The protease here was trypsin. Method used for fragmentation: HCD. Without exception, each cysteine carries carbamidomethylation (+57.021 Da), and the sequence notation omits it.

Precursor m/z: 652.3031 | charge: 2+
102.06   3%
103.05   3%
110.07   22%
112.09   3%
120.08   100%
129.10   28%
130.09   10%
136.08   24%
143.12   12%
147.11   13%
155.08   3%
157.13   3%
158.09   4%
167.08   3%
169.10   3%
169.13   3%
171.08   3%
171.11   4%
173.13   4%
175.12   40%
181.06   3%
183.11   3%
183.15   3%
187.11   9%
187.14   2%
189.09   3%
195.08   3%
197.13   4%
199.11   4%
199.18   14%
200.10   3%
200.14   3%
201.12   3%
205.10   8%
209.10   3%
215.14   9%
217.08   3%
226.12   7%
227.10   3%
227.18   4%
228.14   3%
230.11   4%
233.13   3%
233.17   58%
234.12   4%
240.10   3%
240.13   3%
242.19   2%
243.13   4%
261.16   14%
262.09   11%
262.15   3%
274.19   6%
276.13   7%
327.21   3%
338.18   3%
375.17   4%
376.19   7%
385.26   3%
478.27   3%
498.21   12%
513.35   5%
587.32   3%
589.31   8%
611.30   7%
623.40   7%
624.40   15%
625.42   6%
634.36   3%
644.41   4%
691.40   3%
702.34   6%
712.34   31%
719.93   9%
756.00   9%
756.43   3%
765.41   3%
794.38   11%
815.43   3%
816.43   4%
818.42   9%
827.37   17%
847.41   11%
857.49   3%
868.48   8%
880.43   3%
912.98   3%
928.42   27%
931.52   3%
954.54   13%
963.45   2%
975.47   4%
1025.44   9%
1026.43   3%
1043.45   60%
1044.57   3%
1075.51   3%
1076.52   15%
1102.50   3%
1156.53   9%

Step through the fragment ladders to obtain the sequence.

In neutral form, the 2+ precursor at m/z 652.3031 has a mass of 1302.592 Da.

Reading from the C-terminal end, the y series starts at water plus a proton (19.018):
y1 175.12: +156.10 = R
y2 338.18: +163.06 = Y
y3 498.21: +160.03 = C(+57.02)
y4 611.30: +113.09 = L/I
y5 712.34: +101.04 = T
y6 827.37: +115.03 = D
y7 928.42: +101.05 = T
y8 1043.45: +115.03 = D
y9 1156.53: +113.08 = L/I
Delta mass, final y ion to intact peptide (MH+): 147.07 = F

The b ions, taken from the N-terminus, build up from a proton (1.007):
b2 261.16: +260.15 = possibly F + L/I
b3 376.19: +115.03 = D

Peptide match FLDTDTICYR; calc. mass 1302.591 Da. Note that the steps do not separate L from I.

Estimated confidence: confident
Fragment matches: F immonium = 120.08 | y8 = 1043.45 | a2 = 233.17 | y1 = 175.12 | y5 = 712.34 | y7 = 928.42 | Y immonium = 136.08 | y6 = 827.37 | b2 = 261.16 | y3 = 498.21 | y9 = 1156.53 | internal TI = 215.14 | y8-H2O = 1025.44 | y4 = 611.30 | b3 = 376.19 | internal TIC = 375.17 | y1-NH3 = 158.09 | internal TI-H2O = 197.13 | y8-NH3 = 1026.43 | R-NH3 immonium = 112.09 | y2 = 338.18 | internal DT = 217.08 | internal DT-CO = 189.09 | internal TI-CO = 187.14